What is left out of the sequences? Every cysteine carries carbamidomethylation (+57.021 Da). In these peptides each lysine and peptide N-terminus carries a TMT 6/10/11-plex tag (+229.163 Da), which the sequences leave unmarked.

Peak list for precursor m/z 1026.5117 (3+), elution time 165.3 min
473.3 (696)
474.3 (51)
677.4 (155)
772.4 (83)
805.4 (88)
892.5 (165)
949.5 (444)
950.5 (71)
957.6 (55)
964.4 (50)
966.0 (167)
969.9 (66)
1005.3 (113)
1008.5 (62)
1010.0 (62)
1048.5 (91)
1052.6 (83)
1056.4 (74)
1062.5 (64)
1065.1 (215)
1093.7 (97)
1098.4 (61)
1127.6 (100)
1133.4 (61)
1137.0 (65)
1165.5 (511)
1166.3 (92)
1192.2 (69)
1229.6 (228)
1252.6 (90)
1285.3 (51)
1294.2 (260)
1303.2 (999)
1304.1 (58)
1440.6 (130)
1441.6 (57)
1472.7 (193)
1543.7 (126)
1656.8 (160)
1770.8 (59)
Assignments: 473.3 = y2 +PK, 677.4 = y4 +GM(+15.99), 805.4 = y5 +Q, 892.5 = y6 +S, 949.5 = y7 +G, 1048.5 = y8 +V, 1052.6 = b7, 1165.5 = b8 +I, 1252.6 = b9 +S, 1472.7 = b11 +GY, 1543.7 = b12 +A, 772.4 = b12(2+), 1656.8 = b13 +L, 1770.8 = b14 +N, 966.0 = b15(2+) +C, 1065.1 = b17(2+) +VV, 1093.7 = b18(2+) +G, 1137.0 = b19(2+) +S, 1229.6 = b21(2+) +QG, 1303.2 = b22(2+) +M(+15.99), 1192.2 = b20-18(2+), 1294.2 = b22-18(2+), 474.3 = y2 13C, 950.5 = y7 13C
Proposed sequence: SQM(+15.99)ESMLISGYALNCVVGSQGM(+15.99)PK
Conf.: low
Other contenders: SQMESM(+15.99)LISGYALNCVVGSQGM(+15.99)PK [low]
Organism: Homo sapiens | Precursor neutral mass: 3076.513 Da

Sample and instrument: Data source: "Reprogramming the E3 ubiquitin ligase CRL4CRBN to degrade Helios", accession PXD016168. Material from Homo sapiens was analysed. Recorded for this sample: run type: fraction series; strain: Jurkat; material: cells; health: T-cell acute lymphoblastic leukemia cell line; time: 4 hours; tmt channels: vehicle (DMSO) x3, ALV1 1 µM, ALV2 1 µM; fraction: 6. For digestion, trypsin was used. These are CID spectra acquired on Orbitrap Fusion Lumos. Fragment masses are of low resolution, good to about 0.5 m/z.